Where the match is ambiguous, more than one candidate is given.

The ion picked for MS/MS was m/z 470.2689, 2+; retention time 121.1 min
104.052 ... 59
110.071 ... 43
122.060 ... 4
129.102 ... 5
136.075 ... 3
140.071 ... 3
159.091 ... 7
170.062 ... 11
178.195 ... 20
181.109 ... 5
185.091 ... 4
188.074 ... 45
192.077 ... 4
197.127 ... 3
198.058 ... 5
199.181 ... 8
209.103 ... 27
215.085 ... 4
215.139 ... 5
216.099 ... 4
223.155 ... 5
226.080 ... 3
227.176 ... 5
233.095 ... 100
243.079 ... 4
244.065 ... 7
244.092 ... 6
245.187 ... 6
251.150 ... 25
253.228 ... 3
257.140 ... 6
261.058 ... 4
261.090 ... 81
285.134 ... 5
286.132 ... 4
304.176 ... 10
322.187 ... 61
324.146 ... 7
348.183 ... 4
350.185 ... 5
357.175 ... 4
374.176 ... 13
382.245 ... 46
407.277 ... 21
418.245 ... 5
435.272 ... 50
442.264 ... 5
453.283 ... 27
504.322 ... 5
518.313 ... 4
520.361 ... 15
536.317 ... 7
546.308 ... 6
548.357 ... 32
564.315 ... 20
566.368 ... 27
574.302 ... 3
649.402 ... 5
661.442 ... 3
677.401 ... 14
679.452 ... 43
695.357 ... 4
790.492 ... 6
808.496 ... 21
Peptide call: EMLKYKK (35%); MELKYKK (15%)
Neutral mass: 938.523 Da
Ions assigned under the best match:
  566.37 y4+
  679.45 y5+
  261.09 b2+
  374.18 b3+
  129.10 y1-H2O+
  548.36 y4-H2O+
  243.08 b2-H2O+
  233.10 a2+
  104.05 Imm-M
  136.08 Imm-Y

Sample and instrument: Organism: Homo sapiens. Sample conditions: material: retinal pigment epithelium, organelle-enriched fraction; clinical group: early AMD (Minnesota Grading System stage 2). The digesting enzyme was trypsin. Instrument = Orbitrap Fusion Lumos.